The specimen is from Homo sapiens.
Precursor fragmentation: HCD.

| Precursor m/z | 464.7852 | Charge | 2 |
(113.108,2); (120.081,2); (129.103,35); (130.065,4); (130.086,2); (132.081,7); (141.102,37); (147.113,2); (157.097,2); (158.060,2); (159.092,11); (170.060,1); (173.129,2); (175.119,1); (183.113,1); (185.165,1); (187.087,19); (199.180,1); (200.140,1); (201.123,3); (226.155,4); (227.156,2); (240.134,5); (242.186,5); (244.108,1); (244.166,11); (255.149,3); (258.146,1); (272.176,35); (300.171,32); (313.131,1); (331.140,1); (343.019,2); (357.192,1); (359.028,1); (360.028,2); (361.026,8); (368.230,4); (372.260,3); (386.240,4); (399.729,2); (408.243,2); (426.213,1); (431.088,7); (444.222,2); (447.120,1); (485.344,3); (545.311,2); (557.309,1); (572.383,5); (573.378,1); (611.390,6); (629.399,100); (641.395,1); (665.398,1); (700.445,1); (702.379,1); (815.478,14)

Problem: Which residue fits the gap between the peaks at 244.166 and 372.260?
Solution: A gap of 128.094 fits lysine (K), residue mass 128.095.

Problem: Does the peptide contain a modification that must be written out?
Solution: No, none to report.

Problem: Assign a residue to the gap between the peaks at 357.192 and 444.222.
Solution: The interval measures 87.030 and matches serine (S), residue mass 87.032.

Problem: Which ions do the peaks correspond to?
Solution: y1 = 147.113 | y2 = 244.166 | y3 = 372.260 | y4 = 485.344 | y5 = 572.383 | y6 = 629.399 | y7 = 815.478 | y7++ = 408.243 | b2 = 300.171 | b3 = 357.192 | b4 = 444.222 | b5 = 557.309 | y1-H2O = 129.103 | y1-NH3 = 130.086 | y2-H2O = 226.155 | y6-H2O = 611.390 | y7-NH3++ = 399.729 | b4-H2O = 426.213 | a2 = 272.176 | int SL-CO = 173.129 | int SL-H2O = 183.113 | int SL = 201.123 | int GSL-H2O = 240.134 | int LK = 242.186 | int WG = 244.108 | int GSL = 258.146 | int WGS-H2O = 313.131 | int WGS = 331.140 | int GSLK = 386.240 | immonium W = 159.092

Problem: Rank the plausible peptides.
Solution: LWGSLKPK [99%]

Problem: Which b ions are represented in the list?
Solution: b2, b3, b4 and b5.